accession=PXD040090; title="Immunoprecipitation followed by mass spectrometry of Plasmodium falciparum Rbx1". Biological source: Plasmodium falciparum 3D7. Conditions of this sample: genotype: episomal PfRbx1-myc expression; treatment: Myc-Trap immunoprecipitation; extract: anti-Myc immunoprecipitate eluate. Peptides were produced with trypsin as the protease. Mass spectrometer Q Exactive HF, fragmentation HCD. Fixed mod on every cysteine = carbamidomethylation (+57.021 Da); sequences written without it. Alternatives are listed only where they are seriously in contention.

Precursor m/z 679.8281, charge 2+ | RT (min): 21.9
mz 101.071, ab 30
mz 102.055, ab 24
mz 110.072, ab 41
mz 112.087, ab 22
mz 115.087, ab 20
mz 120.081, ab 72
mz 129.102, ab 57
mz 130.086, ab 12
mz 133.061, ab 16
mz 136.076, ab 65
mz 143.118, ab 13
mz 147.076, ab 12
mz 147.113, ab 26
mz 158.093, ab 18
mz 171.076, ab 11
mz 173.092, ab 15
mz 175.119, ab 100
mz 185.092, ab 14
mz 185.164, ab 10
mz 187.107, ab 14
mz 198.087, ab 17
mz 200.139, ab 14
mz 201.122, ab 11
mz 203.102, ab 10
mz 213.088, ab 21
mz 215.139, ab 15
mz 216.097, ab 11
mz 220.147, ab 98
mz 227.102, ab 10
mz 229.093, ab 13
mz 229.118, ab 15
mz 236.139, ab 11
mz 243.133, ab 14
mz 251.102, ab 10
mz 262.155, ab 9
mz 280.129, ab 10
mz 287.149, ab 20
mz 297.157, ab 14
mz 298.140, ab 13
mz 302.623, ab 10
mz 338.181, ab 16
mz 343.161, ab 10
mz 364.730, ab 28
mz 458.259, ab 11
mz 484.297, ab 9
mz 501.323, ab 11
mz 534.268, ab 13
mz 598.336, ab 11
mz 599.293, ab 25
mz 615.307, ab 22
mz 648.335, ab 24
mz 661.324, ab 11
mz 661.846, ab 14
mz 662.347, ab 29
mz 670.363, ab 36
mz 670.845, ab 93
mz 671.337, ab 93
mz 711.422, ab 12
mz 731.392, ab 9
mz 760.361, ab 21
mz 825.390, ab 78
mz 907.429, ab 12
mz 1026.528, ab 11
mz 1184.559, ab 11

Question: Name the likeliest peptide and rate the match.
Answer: ETFRPEFYNR (confident, 99%)

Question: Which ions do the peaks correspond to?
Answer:
ion	m/z
a1	102.055
immonium R-NH3	112.087
immonium F	120.081
immonium Y	136.076
y1-NH3	158.093
y1	175.119
a2	203.102
b2-H2O	213.088
b4	534.268
y4	599.293
y9^2	615.307
b6	760.361
y6	825.390
b7	907.429

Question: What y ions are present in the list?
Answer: y1, y4, y6 and y9.

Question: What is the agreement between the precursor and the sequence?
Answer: The mass error is +0.1 ppm, as the calculated m/z is 679.8280.